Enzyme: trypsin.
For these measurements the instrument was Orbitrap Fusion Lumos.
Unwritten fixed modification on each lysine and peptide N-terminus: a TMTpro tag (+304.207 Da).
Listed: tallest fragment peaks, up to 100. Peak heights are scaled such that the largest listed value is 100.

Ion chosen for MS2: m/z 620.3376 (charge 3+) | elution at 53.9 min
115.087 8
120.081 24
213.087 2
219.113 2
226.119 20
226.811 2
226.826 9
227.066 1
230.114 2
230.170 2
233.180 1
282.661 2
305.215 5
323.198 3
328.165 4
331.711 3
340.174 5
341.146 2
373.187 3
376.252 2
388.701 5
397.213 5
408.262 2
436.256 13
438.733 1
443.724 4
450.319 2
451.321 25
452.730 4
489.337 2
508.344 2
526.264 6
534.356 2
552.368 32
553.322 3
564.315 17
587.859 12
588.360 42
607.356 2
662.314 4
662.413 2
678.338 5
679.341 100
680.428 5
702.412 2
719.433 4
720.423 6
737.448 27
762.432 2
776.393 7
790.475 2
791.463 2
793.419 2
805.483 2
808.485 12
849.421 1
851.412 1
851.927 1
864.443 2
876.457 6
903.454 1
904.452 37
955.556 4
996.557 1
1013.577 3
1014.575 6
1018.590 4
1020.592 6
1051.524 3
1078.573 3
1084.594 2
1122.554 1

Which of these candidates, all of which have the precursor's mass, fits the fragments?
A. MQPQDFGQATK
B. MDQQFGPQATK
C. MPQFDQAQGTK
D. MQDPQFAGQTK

D, that is, MQDPQFAGQTK. Series b and y, matched ions: 8 for A, 4 for B, 7 for C and 13 for D.

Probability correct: 0.99
Peak labels: {"y1": 451.321, "y2": 552.368, "y3": 680.428, "y4": 737.448, "y5": 808.485, "y6": 955.556, "b1": 436.256, "b2": 564.315, "b3": 679.341, "b4": 776.393, "b5": 904.452, "b6": 1051.524, "b7": 1122.554, "y2-18": 534.356, "y3-18": 662.413, "y3-18^2": 331.711, "y4-18": 719.433, "y4-17": 720.423, "y5-18": 790.475, "y5-17": 791.463, "b3-17": 662.314, "a1": 408.262, "a5": 876.457, "internal DP": 213.087, "internal FA": 219.113, "internal PQ": 226.119, "internal QT": 230.114, "internal QDP": 341.146, "internal PQF": 373.187, "imm(F)": 120.081, "whole tag": 305.215}